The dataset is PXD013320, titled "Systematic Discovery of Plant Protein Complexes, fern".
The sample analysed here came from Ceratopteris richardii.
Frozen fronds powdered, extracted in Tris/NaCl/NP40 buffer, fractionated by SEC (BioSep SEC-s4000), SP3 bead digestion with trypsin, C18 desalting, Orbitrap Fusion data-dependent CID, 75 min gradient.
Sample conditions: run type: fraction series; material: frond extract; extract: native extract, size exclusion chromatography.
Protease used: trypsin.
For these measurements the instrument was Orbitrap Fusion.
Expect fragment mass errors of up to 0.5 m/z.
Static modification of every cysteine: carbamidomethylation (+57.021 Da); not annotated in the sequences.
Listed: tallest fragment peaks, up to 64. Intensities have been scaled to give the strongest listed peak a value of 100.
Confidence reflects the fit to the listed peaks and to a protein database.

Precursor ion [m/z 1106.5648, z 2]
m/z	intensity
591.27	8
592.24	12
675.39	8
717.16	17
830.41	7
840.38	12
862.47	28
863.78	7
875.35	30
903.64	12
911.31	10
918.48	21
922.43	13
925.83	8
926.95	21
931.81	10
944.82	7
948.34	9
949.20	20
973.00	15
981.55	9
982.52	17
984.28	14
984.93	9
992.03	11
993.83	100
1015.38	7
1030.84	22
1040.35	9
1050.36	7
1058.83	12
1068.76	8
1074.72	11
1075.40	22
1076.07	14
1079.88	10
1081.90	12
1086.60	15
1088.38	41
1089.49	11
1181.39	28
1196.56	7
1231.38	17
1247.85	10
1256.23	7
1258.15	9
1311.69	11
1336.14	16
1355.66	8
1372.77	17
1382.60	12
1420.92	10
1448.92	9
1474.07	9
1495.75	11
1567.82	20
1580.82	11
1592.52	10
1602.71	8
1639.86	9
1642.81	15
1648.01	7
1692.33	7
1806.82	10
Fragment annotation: y6 592.24; y8 +TF 840.38; y11 +DQI 1196.56; y12 +D 1311.69; y13 +A 1382.60; y14 +L 1495.75; y15 +M[+15.9949] 1642.81; y17++ +FV 944.82; y18++ +P 993.83; y19++ +L 1050.36; b7 830.41; b12 1372.77; b16 1806.82; b12-NH3 1355.66; b14-H2O 1602.71
Putative IDs:
1. LLPFVM[+15.9949]LADDQITFAN[+0.9840]SATK | 95%
Mods: oxidation on M6 and deamidation on N16 | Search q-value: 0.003 | Neutral mass: 2211.115 Da